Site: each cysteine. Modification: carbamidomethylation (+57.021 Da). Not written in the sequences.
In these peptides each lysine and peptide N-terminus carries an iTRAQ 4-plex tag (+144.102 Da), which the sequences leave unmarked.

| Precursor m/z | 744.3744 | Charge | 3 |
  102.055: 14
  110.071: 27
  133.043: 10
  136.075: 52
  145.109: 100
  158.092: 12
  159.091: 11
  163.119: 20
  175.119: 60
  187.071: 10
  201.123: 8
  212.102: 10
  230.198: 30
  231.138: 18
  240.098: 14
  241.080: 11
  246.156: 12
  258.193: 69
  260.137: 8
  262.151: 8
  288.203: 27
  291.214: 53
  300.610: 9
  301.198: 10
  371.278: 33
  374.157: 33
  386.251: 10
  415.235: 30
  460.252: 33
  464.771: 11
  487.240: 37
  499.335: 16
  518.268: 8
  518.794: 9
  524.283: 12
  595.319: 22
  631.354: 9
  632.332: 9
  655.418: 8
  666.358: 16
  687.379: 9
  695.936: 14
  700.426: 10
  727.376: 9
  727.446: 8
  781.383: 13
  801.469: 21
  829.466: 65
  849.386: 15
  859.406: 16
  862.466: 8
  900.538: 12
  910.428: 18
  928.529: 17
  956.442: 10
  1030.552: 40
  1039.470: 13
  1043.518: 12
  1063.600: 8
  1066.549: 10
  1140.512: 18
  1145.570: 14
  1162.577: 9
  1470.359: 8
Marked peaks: 102.055: imm E; 136.075: imm Y; 145.109: tag ion; 158.092: y1-NH3; 175.119: y1; 415.235: b7++; 464.771: b8++; 524.283: y4; 595.319: y5; 666.358: y6; 700.426: b6; 781.383: y7; 801.469: a7; 829.466: b7; 900.538: a8; 910.428: y8; 928.529: b8; 1039.470: y9; 1140.512: y10
Match: RGAISAEVYTEEDAASYVR
Match confidence: 0.99
Mods: only the fixed ones | Calculated mass: 2230.0988 Da | Share of listed intensity explained: 40% | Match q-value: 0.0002 | Protein: cAMP-dependent protein kinase type I-alpha regulatory subunit (Prkar1a, Q9DBC7) | Location: 97-115 | Taxon: Mus musculus | Neutral mass: 2230.101 Da | Order not fixed by the main ion series: R1-A6, S16-V18

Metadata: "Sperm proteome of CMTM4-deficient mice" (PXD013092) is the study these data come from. Organism(s): Mus musculus. Sample details: material: sperm; itraq mix: Cmtm4 knockout and wild type. The protease used was trypsin. The instrument in this experiment was Q Exactive.